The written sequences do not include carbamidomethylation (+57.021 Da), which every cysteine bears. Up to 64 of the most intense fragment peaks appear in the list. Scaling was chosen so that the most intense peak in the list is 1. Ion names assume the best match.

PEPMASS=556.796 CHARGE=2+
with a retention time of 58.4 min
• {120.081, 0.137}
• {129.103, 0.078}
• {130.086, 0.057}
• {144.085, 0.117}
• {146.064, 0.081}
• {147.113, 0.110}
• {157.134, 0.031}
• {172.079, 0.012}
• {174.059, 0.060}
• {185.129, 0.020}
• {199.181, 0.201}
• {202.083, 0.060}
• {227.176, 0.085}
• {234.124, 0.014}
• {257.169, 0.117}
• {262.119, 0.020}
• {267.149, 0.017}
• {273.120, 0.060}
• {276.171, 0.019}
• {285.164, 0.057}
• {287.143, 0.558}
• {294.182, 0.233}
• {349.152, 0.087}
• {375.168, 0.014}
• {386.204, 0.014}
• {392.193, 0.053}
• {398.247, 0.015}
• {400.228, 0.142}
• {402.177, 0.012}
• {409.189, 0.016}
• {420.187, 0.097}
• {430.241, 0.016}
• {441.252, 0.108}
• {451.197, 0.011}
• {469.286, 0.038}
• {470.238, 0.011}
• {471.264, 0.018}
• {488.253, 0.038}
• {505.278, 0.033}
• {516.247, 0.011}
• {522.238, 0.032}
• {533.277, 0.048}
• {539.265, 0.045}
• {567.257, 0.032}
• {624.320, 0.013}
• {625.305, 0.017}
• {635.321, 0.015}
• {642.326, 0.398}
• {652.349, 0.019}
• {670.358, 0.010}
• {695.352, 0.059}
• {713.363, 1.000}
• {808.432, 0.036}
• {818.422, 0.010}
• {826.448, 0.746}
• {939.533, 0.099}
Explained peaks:
- 147.113: y1
- 294.182: y2
- 441.252: y3
- 642.326: y5
- 713.363: y6
- 826.448: y7
- 939.533: y8
- 174.059: b1
- 287.143: b2
- 400.228: b3
- 471.264: b4
- 129.103: y1-H2O
- 130.086: y1-NH3
- 276.171: y2-H2O
- 624.320: y5-H2O
- 625.305: y5-NH3
- 695.352: y6-H2O
- 808.432: y7-H2O
- 146.064: a1
- 157.134: int LA-CO
- 185.129: int LA
- 199.181: int IL-CO
- 202.083: int SN
- 227.176: int IL
- 234.124: int NF-CO
- 262.119: int NF
- 273.120: int ASN
- 349.152: int SNF
- 386.204: int LASN
- 409.189: int NFF
- 420.187: int ASNF
- 120.081: imm(F)
Best match: [+42.0106]-MILASNFFK (secure)
Mods: acetylation on the N-terminus
Formula: C53H81N11O13S
Monoisotopic mass: 1111.5736 Da
Intensity explained: 86%
Protein match: Cytosolic 10-formyltetrahydrofolate dehydrogenase (ALDH1L1, O75891)
Position in protein: 299-307
Protein's organism: Homo sapiens
Observed mass: 1111.577 Da

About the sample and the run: The sample derives from Homo sapiens. Digestion of the proteins employed trypsin. How were the ions fragmented? By HCD.